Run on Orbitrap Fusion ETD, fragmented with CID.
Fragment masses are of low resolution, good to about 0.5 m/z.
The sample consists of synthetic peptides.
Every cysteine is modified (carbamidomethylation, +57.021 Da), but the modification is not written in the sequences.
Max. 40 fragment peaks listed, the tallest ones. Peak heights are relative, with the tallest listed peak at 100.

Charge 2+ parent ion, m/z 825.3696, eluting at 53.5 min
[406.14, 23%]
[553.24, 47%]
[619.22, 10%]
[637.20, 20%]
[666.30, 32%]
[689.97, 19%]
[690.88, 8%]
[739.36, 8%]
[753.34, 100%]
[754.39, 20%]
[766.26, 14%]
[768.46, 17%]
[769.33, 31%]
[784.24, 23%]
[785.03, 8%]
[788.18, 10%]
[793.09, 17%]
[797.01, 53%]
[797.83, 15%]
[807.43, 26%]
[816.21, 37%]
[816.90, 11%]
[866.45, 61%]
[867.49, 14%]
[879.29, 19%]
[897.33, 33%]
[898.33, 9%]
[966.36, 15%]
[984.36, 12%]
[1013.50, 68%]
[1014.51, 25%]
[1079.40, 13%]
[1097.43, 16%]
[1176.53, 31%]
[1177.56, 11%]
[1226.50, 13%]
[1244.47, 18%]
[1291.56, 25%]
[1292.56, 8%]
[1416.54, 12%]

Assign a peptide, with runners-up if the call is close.
GDGEDYFLSLFGDSK
P(correct): 99%

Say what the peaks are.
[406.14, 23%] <y(4)>
[553.24, 47%] <y(5)>
[619.22, 10%] <b(6)-H2O>
[637.20, 20%] <b(6)>
[666.30, 32%] <y(6)>
[689.97, 19%] <?>
[690.88, 8%] <?>
[739.36, 8%] <y(13)(2+)>
[753.34, 100%] <y(7)>
[754.39, 20%] <y(7) isotope>
[766.26, 14%] <b(7)-H2O>
[768.46, 17%] <?>
[769.33, 31%] <?>
[784.24, 23%] <b(7)>
[785.03, 8%] <?>
[788.18, 10%] <?>
[793.09, 17%] <?>
[797.01, 53%] <y(14)(2+)>
[797.83, 15%] <?>
[807.43, 26%] <?>
[816.21, 37%] <precursor-H2O(2+)>
[816.90, 11%] <?>
[866.45, 61%] <y(8)>
[867.49, 14%] <y(8) isotope>
[879.29, 19%] <b(8)-H2O>
[897.33, 33%] <b(8)>
[898.33, 9%] <b(8) isotope>
[966.36, 15%] <b(9)-H2O>
[984.36, 12%] <b(9)>
[1013.50, 68%] <y(9)>
[1014.51, 25%] <y(9) isotope>
[1079.40, 13%] <b(10)-H2O>
[1097.43, 16%] <b(10)>
[1176.53, 31%] <y(10)>
[1177.56, 11%] <y(10) isotope>
[1226.50, 13%] <b(11)-H2O>
[1244.47, 18%] <b(11)>
[1291.56, 25%] <y(11)>
[1292.56, 8%] <y(11) isotope>
[1416.54, 12%] <b(13)>